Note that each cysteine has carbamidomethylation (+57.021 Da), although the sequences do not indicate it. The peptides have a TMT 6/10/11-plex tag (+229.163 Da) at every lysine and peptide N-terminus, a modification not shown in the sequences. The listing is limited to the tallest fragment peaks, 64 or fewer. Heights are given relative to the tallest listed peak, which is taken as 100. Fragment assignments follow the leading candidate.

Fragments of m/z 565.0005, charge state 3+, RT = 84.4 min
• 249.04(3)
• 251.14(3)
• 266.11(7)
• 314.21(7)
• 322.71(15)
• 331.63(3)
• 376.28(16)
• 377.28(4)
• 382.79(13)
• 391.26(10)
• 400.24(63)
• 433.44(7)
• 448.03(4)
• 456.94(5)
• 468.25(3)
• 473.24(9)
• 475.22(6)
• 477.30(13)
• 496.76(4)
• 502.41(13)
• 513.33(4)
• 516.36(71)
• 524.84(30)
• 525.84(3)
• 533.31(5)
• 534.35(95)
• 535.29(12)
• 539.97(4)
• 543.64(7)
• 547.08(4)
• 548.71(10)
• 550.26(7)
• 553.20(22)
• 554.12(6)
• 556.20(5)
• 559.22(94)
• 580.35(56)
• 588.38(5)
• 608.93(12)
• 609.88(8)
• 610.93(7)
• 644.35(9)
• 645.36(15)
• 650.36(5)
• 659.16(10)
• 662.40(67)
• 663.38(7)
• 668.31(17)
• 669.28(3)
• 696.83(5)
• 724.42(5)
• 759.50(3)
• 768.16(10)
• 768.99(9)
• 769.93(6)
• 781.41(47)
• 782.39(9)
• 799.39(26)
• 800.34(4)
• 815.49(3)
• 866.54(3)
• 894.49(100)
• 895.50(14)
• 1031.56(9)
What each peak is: 376.28 (y1 +K), 477.30 (y2 +T), 534.35 (y3 +G), 662.40 (y4 +Q), 799.39 (y5 +H), 400.24 (y5^2), 456.94 (y6^2 +I), 513.33 (y7^2 +L), 668.31 (b3 +FYQ), 781.41 (b4 +L), 894.49 (b5 +I), 1031.56 (b6 +H), 516.36 (b6^2), 580.35 (b7^2 +Q), 608.93 (b8^2 +G), 644.35 (y4-H2O), 645.36 (y4-NH3), 391.26 (y5-H2O^2 or b4^2), 659.16 (y9^2 or b9^2), 559.22 (p-H2O^3), 535.29 (y3 isotope), 663.38 (y4 isotope), 669.28 (b3 isotope), 782.39 (b4 isotope), 800.34 (y5 isotope), 895.50 (b5 isotope)
Peptide: FYQLIHQGTK
Confidence: 0.99
PTMs: only the fixed ones
Monoisotopic mass: 1691.9765 Da
Precursor mass error: +1.9 ppm
Share of listed intensity explained: 74%
Bonds covered: 7 of 9
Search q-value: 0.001
Source protein: Glucose-6-phosphate isomerase (GPI, P06744)
Position in protein: 391-400
Species: Homo sapiens
Specificity: one end was not made by the enzyme

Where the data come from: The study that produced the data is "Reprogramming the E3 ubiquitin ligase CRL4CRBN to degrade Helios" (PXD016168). The sample derives from Homo sapiens. Conditions of this sample: run type: fraction series; strain: Jurkat; material: cells; health: T-cell acute lymphoblastic leukemia cell line; time: 4 hours; tmt channels: vehicle (DMSO) x3, ALV1 1 µM, ALV2 1 µM; fraction: 4. The peptides come from proteins digested with trypsin. Spectra were acquired by CID fragmentation; the instrument was Orbitrap Fusion Lumos. Fragment m/z values are accurate only to about 0.5.